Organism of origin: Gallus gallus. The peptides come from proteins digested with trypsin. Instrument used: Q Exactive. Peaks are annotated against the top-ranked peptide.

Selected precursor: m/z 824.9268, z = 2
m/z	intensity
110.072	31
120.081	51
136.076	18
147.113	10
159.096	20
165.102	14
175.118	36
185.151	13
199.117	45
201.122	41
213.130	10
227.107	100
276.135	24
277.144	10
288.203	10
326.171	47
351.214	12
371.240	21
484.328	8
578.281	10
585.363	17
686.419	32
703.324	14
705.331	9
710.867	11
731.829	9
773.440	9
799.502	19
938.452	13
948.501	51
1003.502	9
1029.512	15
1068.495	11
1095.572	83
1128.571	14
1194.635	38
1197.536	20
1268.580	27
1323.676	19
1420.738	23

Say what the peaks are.
120.081 → imm(F)
175.118 → y1
201.122 → a2
326.171 → b3
371.240 → y3
484.328 → y4
585.363 → y5
686.419 → y6
710.867 → y12(2+)
799.502 → y7
948.501 → y8
1095.572 → y9
1194.635 → y10
1323.676 → y11
1420.738 → y12

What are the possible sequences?
DIPEVFC(mmts)LTTLPVR
Certainty: 99%

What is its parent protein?
NIF3-like protein 1 (NIF3L1, A0A8V1A000), residues 268 to 281.

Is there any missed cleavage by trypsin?
None.

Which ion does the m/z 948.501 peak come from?
The m/z 948.501 peak is y8, meaning the last 8 residues (CLTTLPVR), charge 1+.